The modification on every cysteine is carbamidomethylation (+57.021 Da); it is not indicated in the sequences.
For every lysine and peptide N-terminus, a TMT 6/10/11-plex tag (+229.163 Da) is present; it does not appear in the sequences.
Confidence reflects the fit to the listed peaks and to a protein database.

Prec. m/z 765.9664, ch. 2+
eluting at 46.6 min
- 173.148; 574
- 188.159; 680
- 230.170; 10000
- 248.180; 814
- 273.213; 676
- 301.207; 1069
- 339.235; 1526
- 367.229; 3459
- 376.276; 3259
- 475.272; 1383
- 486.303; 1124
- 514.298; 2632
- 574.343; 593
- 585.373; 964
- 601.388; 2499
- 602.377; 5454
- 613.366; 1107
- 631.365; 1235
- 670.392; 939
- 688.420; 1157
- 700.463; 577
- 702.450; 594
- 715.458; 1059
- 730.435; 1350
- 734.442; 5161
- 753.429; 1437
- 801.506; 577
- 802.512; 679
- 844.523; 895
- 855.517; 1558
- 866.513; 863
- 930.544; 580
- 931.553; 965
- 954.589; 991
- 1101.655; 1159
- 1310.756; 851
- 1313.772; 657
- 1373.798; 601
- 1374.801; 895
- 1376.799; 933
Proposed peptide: ASSVGVLSPQK
Reliability: confident, 99%
Molecular formula: C62[13C]8H121N15[15N]2O20 | Monoisotopic mass: 1529.9183 Da | Precursor mass error: -0.0 ppm | Cleavages seen: 8 of 10 | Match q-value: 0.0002
Fragment annotation:
intact tag 230.17
a1 273.21
b1 301.21
y1 376.28
b3 475.27
b4 574.34
y3 601.39
b5 631.37
y4 688.42
b6 730.44
y5 801.51
b8 930.54

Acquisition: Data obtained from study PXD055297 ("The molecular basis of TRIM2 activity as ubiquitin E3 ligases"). The study's record names Homo sapiens and Mus musculus. Experimental condition: method: TMT isobaric labelling, high pH reversed-phase fractionation, nanoLC-MS/MS DDA; fraction: fraction 3. Cleaved with trypsin. Fragmentation type: HCD.